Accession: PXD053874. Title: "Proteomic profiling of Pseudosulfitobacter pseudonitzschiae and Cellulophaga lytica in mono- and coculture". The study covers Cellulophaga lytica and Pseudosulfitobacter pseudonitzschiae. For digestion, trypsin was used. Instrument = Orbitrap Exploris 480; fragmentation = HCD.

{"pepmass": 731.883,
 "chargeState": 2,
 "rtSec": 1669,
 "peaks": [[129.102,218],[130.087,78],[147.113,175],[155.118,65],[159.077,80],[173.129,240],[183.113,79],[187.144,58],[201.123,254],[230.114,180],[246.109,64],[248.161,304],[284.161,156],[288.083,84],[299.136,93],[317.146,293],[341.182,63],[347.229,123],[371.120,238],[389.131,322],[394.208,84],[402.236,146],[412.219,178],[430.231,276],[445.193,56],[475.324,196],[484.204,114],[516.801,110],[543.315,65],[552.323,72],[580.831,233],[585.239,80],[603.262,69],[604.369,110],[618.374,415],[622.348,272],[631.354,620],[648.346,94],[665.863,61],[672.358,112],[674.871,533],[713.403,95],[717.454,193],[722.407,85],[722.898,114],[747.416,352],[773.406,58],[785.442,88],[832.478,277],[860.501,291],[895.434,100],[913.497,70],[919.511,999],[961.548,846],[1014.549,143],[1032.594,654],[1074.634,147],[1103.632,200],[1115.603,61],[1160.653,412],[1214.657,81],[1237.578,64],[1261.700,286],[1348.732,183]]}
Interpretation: DGDTITIEPFRAK
Reliability: 99%
Modified residues: none | Elemental formula: C64H103N17O22 | Share of listed intensity explained: 28% | Cleavages seen: 7 of 12 | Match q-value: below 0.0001 | From protein: Ferredoxin (Celly_1408, F0RHX1) | Position in protein: 93-105 | Neutral mass: 1461.751 Da
Labelled peaks: {"y1": 147.113, "y5": 618.374, "y6": 747.416, "y7": 860.501, "y8": 961.548, "y9": 1074.634, "b3": 288.083, "b4": 389.131, "b6": 603.262, "y1-H2O": 129.102, "y1-NH3": 130.087, "y2-NH3": 201.123, "b4-H2O": 371.120, "b5-H2O": 484.204}